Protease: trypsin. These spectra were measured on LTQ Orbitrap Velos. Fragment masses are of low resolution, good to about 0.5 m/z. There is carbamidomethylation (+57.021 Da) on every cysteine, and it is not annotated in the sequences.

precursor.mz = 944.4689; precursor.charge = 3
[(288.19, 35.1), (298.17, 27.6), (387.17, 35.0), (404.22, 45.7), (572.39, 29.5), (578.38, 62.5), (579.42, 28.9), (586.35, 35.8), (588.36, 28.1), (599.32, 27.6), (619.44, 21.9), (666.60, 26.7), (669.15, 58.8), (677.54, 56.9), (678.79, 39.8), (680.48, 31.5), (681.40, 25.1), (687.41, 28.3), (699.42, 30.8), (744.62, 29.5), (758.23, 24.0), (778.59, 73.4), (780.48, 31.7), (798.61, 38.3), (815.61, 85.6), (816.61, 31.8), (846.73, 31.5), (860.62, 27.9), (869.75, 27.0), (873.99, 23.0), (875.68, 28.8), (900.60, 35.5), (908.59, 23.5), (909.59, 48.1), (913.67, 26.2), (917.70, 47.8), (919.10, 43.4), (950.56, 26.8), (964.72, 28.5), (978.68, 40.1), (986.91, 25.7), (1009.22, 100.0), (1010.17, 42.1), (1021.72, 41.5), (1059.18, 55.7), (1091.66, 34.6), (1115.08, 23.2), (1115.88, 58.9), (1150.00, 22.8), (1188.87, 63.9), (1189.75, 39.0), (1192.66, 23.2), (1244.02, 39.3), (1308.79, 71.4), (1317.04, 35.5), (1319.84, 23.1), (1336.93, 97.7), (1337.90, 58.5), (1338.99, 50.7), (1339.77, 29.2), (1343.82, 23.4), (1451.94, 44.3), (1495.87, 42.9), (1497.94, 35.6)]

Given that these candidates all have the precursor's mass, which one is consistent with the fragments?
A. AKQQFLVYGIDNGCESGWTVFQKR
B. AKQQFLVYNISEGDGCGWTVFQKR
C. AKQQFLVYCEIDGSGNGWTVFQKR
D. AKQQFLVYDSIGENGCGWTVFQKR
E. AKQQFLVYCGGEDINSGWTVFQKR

Final answer: C, AKQQFLVYCEIDGSGNGWTVFQKR. How many b and y ions match? 13 for A, 12 for B, 16 for C, 13 for D and 11 for E.

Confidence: 0.99
What each peak is: y17^2+ at 1009.22; y12 at 1336.93; b7 at 815.61; y6 at 778.59; y20^2+ at 1188.87; y4 at 578.38; y12^2+ at 669.15; y12 13C at 1337.90; y5 at 677.54; y13 at 1451.94; b12 at 1495.87; y8 at 1021.72; b8 at 978.68; b7-NH3 at 798.61; y22^2+ at 1317.04; b7 13C at 816.61; y4 13C at 579.42; y7 at 964.72; y19^2+ at 1115.08; y10 at 1192.66